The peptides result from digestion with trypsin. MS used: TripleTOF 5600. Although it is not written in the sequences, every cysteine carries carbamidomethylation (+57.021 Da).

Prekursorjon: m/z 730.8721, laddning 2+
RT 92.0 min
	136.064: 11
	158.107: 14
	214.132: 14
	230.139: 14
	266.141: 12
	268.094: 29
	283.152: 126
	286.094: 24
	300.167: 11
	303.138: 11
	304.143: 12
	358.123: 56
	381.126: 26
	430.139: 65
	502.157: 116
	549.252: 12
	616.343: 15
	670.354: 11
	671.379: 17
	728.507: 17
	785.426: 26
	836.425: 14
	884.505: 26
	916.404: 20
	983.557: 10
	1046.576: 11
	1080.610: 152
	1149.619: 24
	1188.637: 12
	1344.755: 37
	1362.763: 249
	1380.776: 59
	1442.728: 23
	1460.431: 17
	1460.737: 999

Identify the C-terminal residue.
It is arginine (R).

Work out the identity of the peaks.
{"214.132": "b2", "283.152": "b3-H3PO4", "300.167": "y3-NH3", "381.126": "b3", "671.379": "y7", "785.426": "y8", "836.425": "b9-H3PO4", "916.404": "b9-H2O", "983.557": "y10", "1046.576": "b11-H3PO4", "1080.610": "y11", "1149.619": "y12-H3PO4", "1188.637": "b13-H3PO4", "1460.737": "precursor"}

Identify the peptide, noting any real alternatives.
{"RGS[+79.9663]PVVNGSPIAAR": "99%"}

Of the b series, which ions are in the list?
b2 and b3.